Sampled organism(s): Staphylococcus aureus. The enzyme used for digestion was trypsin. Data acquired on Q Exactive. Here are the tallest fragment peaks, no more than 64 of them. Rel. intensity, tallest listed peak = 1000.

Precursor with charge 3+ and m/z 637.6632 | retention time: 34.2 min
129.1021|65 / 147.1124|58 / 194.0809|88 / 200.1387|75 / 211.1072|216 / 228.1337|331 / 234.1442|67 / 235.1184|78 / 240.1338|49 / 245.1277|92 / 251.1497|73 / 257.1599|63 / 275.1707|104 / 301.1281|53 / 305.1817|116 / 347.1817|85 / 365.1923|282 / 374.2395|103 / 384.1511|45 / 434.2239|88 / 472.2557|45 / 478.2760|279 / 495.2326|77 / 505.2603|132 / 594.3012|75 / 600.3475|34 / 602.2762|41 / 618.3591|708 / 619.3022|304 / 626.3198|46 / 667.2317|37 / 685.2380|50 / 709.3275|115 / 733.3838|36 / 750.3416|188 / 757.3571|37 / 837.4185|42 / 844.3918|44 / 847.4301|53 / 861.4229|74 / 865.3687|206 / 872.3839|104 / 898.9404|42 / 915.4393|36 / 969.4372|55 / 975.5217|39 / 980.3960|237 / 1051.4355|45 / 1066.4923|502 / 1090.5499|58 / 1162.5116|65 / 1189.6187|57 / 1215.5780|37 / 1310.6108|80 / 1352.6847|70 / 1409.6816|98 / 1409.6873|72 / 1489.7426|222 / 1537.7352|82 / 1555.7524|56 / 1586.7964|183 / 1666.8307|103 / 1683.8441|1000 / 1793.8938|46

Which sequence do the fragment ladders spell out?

Taking the precursor at m/z 637.6632 with its charge of 3+, we get a neutral mass of 1909.968 Da.

With water plus a proton (19.018) as the starting point, the y ladder from the C-terminus reads:
y1 147.1124: +128.0946 = K
y2 275.1707: +128.0583 = Q
y3 374.2395: +99.0688 = V
y5 618.3591: +244.1196 = tentatively F + P, or L/I + M, order unknown
y6 733.3838: +115.0247 = D
y7 847.4301: +114.0463 = N
y8 975.5217: +128.0916 = K
y9 1090.5499: +115.0282 = D
y10 1189.6187: +99.0688 = V
y11 1352.6847: +163.0660 = Y
y12 1489.7426: +137.0579 = H
y13 1586.7964: +97.0538 = P
y14 1683.8441: +97.0477 = P
Taking the last y ion from MH+ leaves 227.13 = tentatively A + R, or L/I + N, or Q + V, order unknown

Series: b; read from: N-terminus; start: a proton (1.007):
b2 228.1337: +227.1264 = tentatively A + R, or L/I + N, or Q + V, order unknown
b? 1537.7352: +1309.6015 = an unresolved gap
Last b -> MH+ - H2O (whole peptide): 355.23 = an unresolved gap

Reading, N- to C-terminus: (227.1264 Da)PPHYVDKND(244.1196 Da)VQK (unresolved stretches are given as masses).

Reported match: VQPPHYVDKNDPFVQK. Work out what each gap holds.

VQ weighs 227.127, for the gap of 227.1264.
PF weighs 244.121, for the gap of 244.1196.
The peptide's calculated mass is 1909.969 Da.

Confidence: firm
Interpreted peaks: 129.1021: y1-H2O; 147.1124: y1; 200.1387: a2; 211.1072: b2-NH3; 228.1337: b2; 235.1184: int PH; 245.1277: int PF; 257.1599: y2-H2O; 275.1707: y2; 301.1281: int HY; 374.2395: y3; 472.2557: int PFVQ; 495.2326: int PPHY; 594.3012: int PPHYV; 618.3591: y5; 709.3275: int PPHYVD; 733.3838: y6; 847.4301: y7; 975.5217: y8; 1090.5499: y9; 1189.6187: y10; 1352.6847: y11; 1489.7426: y12; 1537.7352: b13; 1586.7964: y13; 1666.8307: y14-NH3; 1683.8441: y14; 1793.8938: y15-H2O
Probably co-isolated: NIHIPNGDADDMNAEASK, 3+, precursor 637.95. Ions: 234.1442: y2; 305.1817: y3; 365.1923: b3; 434.2239: y4; 478.2760: b4; 505.2603: y5; 619.3022: y6; 750.3416: y7; 861.4229: b8; 865.3687: y8; 980.3960: y9; 1051.4355: y10; 1162.5116: b11